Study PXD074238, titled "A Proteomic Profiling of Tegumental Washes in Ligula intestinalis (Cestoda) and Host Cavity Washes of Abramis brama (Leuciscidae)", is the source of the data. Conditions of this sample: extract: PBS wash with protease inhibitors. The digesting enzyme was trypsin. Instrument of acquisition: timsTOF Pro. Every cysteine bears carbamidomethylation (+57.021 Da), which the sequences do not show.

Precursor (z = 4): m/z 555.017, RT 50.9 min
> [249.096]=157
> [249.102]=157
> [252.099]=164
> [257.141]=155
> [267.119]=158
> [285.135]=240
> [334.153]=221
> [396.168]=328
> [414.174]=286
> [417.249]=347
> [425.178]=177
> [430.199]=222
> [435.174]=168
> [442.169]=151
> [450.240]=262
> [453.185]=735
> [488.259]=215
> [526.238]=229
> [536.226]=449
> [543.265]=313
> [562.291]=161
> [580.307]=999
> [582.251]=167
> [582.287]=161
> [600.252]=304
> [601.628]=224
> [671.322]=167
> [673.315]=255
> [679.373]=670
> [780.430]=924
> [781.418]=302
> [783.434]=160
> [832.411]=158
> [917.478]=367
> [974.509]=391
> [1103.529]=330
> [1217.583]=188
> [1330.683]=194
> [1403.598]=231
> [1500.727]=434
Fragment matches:
580.307 y4
780.430 y6
453.185 int WEH
679.373 y5
536.226 b4-H2O
974.509 y8
917.478 y7
417.249 y3
1103.529 y9
396.168 int EHF-H2O
543.265 y9-H2O++
600.252 int WEHF
414.174 int EHF
450.240 y7-H2O++
285.135 int HF
334.153 int FW
1330.683 y11
1217.583 y10
425.178 int EGHT
435.174 int WEH-H2O
562.291 y4-H2O
832.411 y13++
257.141 int HF-CO
Assignment: TWEHFWLNEGHTVYIER (confidence 0.75) / TWEHFWLNEGHTVYLER (confidence 0.20)
Mass alone cannot separate the I and L versions.